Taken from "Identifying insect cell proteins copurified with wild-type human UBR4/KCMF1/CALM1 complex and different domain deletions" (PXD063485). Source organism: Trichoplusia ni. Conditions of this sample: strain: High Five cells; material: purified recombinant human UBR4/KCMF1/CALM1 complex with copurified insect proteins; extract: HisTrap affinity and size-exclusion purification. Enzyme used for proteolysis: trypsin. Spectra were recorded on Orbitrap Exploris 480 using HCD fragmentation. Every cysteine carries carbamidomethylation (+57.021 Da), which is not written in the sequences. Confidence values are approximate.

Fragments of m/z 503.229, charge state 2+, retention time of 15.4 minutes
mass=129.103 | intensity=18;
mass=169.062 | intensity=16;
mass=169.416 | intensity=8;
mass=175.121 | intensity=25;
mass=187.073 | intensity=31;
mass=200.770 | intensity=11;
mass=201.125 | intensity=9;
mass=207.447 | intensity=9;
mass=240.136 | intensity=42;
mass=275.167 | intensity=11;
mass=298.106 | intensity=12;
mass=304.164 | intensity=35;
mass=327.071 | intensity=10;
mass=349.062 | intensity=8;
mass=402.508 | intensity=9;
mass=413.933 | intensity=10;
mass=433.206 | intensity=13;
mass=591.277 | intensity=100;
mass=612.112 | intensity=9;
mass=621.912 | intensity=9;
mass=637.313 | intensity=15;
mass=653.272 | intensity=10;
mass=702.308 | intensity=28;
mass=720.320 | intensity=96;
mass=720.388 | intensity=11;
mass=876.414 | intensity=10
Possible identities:
1) EGVESAEER	0.99
Modified residues: none
Chemical formula: C39H64N12O19
Intensity explained: 63%
Bonds covered: 7 of 8
Source protein: Ankyrin-1-like isoform X1 (LOC113497879, A0A7E5VYS0)
Residues: 2522-2530
Precursor neutral mass: 1004.443 Da
Ions assigned:
- y1 +R, 175.121
- y2 +E, 304.164
- y3 +E, 433.206
- y5 +SA, 591.277
- y6 +E, 720.320
- y8 +GV, 876.414
- b2 +EG, 187.073
- y6-H2O, 702.308
- b2-H2O, 169.062